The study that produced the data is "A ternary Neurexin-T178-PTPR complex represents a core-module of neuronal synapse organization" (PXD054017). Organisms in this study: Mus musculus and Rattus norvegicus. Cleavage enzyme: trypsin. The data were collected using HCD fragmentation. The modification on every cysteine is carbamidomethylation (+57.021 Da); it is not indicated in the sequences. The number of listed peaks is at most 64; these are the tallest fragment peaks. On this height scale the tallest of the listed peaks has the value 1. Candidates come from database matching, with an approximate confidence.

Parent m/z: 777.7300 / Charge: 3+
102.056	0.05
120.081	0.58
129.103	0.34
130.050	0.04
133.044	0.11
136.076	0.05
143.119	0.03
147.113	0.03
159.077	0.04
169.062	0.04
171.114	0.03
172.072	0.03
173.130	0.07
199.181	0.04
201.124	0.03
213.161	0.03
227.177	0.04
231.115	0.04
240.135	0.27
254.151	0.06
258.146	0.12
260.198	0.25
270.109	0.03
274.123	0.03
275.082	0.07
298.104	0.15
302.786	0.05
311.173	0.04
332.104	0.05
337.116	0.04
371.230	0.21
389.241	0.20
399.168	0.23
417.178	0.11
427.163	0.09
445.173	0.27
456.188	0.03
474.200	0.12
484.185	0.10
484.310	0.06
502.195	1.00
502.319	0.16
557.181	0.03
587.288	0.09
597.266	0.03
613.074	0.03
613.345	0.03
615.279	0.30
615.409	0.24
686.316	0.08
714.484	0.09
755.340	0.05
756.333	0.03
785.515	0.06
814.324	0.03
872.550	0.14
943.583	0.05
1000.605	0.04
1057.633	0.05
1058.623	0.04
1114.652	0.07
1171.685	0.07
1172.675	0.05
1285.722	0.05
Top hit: [-17.0265]-QGEFGLASICNGGGGASAVLIEKL, probability 0.99
Modifications: cyclisation to pyroglutamate on the N-terminus | Mass error: +4.5 ppm | Intensity explained: 80% | Cleavages seen: 17 of 23 | Protein's organism: Rattus norvegicus | Observed mass: 2330.168 Da
Peak assignments: 102.056 is immonium E, 120.081 is immonium F, 133.044 is immonium C(cam), 143.119 is int(GL-CO), 159.077 is int(AS), 169.062 is b2, 171.114 is int(GL), 172.072 is int(NG), 173.130 is int(SI-CO), 199.181 is int(LI-CO), 201.124 is int(SI), 213.161 is int(VL), 227.177 is int(LI), 240.135 is int(EK-H2O), 258.146 is int(EK), 260.198 is y2, 270.109 is a3, 274.123 is int(IC), 275.082 is int(CN), 298.104 is b3, 332.104 is int(CNG), 371.230 is y3-H2O, 389.241 is y3, 417.178 is a4, 427.163 is b4-H2O, 445.173 is b4, 474.200 is a5, 484.185 is b5-H2O, 484.310 is y4-H2O, 502.195 is b5, 587.288 is a6, 597.266 is b6-H2O, 615.279 is b6, 615.409 is y5, 686.316 is b7, 714.484 is y6, 755.340 is b8-H2O, 785.515 is y7, 872.550 is y8, 943.583 is y9, 1000.605 is y10, 1057.633 is y11, 1114.652 is y12, 1285.722 is y14